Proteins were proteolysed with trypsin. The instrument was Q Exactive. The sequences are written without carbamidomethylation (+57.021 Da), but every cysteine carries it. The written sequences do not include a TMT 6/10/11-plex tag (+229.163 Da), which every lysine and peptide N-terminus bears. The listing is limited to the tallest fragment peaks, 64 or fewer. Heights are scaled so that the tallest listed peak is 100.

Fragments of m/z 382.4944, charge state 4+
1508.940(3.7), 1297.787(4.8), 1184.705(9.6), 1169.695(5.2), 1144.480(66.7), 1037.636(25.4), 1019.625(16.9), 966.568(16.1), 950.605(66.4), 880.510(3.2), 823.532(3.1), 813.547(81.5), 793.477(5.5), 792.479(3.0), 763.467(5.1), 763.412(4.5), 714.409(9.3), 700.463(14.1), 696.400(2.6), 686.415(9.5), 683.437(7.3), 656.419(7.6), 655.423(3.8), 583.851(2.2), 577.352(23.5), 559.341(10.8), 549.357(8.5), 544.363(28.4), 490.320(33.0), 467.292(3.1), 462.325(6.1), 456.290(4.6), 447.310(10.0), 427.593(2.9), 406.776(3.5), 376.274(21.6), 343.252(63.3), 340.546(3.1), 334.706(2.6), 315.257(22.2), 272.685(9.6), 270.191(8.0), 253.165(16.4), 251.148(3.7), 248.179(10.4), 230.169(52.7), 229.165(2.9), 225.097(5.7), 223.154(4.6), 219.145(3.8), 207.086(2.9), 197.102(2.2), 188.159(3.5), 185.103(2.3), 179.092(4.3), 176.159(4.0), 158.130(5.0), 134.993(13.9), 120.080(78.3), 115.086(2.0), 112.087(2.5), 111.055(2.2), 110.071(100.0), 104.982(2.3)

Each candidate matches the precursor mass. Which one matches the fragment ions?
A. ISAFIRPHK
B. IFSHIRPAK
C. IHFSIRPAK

(B)

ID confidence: high
Marked peaks: 110.071 -> Imm-H, 112.087 -> Imm-R-17, 120.080 -> Imm-F, 197.102 -> SH-28 internal, 207.086 -> SH-18 internal, 223.154 -> HI-28 internal, 225.097 -> SH internal, 230.169 -> tag ion, 251.148 -> HI internal, 270.191 -> IR internal, 272.685 -> y3(2+), 315.257 -> a1, 343.252 -> b1, 376.274 -> y1, 447.310 -> y2, 462.325 -> a2, 467.292 -> y6-17(2+), 490.320 -> b2, 544.363 -> y3, 549.357 -> a3, 559.341 -> b3-18, 577.352 -> b3, 583.851 -> y8-18(2+), 683.437 -> y4-17, 686.415 -> a4, 696.400 -> b4-18, 700.463 -> y4, 714.409 -> b4, 813.547 -> y5, 950.605 -> y6, 966.568 -> b6-17, 1019.625 -> y7-18, 1037.636 -> y7, 1184.705 -> y8